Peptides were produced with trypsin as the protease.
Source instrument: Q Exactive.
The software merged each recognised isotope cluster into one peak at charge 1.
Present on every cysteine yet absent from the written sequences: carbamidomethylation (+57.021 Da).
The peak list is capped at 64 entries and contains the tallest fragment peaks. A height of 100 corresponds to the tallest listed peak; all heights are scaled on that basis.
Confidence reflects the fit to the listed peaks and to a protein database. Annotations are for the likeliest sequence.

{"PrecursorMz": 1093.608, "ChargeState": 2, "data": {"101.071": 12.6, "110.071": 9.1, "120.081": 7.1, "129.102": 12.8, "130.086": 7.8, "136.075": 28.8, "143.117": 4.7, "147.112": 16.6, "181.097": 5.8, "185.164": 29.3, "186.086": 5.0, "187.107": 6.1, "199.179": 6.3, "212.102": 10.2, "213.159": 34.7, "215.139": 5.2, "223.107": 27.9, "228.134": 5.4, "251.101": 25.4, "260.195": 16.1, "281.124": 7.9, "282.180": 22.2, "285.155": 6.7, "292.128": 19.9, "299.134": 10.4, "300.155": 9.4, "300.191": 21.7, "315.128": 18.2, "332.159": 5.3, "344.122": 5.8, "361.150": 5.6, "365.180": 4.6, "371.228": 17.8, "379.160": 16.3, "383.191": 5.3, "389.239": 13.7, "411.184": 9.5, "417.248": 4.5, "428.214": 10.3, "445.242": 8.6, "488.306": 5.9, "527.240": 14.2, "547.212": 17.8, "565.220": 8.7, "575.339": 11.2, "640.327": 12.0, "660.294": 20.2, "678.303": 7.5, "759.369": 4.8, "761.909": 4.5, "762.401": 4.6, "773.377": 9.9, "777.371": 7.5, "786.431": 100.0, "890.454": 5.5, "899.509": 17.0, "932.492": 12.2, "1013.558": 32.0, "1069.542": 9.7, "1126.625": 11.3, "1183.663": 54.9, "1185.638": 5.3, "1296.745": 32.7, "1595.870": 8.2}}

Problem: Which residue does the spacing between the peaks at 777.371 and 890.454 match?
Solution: That is a gap of 113.083, so it matches leucine or isoleucine (L/I) (residue mass 113.084).

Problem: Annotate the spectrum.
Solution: 147.112: y1 +K, 260.195: y2 +L, 389.239: y3 +E, 488.306: y4 +V, 575.339: y5 +S, 786.431: y7 +PN, 899.509: y8 +L, 1013.558: y9 +N, 1183.663: y11 +GI, 1296.745: y12 +I, 213.159: b2 +IV, 300.191: b3 +S, 777.371: b7, 890.454: b8 +I, 129.102: y1-H2O, 130.086: y1-NH3, 371.228: y3-H2O, 282.180: b3-H2O, 445.242: b4-H2O, 759.369: b7-H2O, 185.164: a2, 186.086: internal QG, 187.107: internal VS, 212.102: internal PN, 223.107: internal SY-CO, 228.134: internal IN, 251.101: internal SY, 281.124: internal PNS-H2O, 285.155: internal GIN, 292.128: internal YQ, 299.134: internal PNS, 300.155: internal GEI, 315.128: internal QGE, 361.150: internal SYQ-H2O, 379.160: internal SYQ, 428.214: internal QGEI, 527.240: internal PNSVE, 640.327: internal PNSVEL, 101.071: Imm-Q, 136.075: Imm-Y

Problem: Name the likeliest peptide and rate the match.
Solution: IVSYQGEIIGINLPNSVELK
How sure: almost certain

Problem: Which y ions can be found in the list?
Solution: y1, y2, y3, y4, y5, y7, y8, y9, y11 and y12.

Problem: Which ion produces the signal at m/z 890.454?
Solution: At m/z 890.454 the ion is b8, which denotes the first 8 residues (IVSYQGEI), charge 1+.

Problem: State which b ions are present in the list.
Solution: b2, b3, b7 and b8.